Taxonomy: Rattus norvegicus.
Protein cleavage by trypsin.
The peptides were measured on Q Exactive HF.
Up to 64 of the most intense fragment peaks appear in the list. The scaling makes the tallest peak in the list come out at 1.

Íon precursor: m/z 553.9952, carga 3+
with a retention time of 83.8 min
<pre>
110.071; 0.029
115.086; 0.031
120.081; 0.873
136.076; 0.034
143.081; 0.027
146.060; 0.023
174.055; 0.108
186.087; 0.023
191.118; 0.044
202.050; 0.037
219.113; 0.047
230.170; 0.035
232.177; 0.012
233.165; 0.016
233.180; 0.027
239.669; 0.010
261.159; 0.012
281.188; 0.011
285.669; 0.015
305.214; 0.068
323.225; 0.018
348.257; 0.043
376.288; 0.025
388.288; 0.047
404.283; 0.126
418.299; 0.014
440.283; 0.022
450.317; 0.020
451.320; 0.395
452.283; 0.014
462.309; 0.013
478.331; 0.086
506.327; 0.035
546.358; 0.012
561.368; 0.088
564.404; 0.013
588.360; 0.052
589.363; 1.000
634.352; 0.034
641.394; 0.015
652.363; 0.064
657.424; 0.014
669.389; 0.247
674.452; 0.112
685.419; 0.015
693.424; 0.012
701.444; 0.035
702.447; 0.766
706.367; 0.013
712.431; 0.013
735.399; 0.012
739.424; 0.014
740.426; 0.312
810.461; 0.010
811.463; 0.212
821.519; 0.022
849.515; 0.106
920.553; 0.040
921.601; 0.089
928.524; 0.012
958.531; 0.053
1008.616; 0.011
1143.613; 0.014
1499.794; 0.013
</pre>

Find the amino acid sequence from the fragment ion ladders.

The precursor is at m/z 553.9952, its charge is 3+, and its neutral mass is 1658.964 Da.

y series read C-terminus first; origin at water plus a proton (19.018):
y1 451.320: +432.302 = K(+304.21)
y 669.389: +218.069 = a gap that may be A + M(+15.99), or M + S (this step gives no order)
y 740.426: +71.037 = A
y 811.463: +71.037 = A
y 958.531: +147.068 = F
What remains between the final y ion and the whole peptide (MH+)? 701.44 = residues not identified by this step

For the b series, read from the N-terminus and start from a proton (1.007):
b1 404.283: +403.276 = V with the terminal +304.21
b3 589.363: +185.080 = a gap that may be A + N, or G + Q (this step gives no order)
b4 702.447: +113.084 = L/I
b5 849.515: +147.068 = F
b6 920.553: +71.038 = A
Remaining mass between the last b ion and MH+ - H2O: 721.41 = residues not identified by this step

Combined: [+304.2071]-V<185.080>LFAA<218.069>K[+304.2071]. These steps give only the mass of each gap. Any L could be I.

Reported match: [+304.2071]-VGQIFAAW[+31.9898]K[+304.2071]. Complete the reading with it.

185.080 = GQ (calculated 185.080)
218.069 = W[+31.9898] (calculated 218.069)
Calculated mass 1658.964 Da; observed 1658.964 Da.

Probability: 90%
Assigned peaks: 589.363 [b3], 120.081 [Imm-F], 702.447 [b4], 451.320 [y1], 740.426 [y3], 669.389 [y2], 811.463 [y4], 404.283 [b1], 674.452 [a4], 849.515 [b5], 561.368 [a3], 305.214 [cleaved tag], 652.363 [y2-NH3], 958.531 [y5], 219.113 [internal FA], 191.118 [internal FA-CO], 920.553 [b6], 115.086 [internal AA-CO], 143.081 [internal AA], 376.288 [a1], 186.087 [internal GQ], 821.519 [a5], 233.165 [internal IF-CO], 685.419 [b4-NH3], 261.159 [internal IF]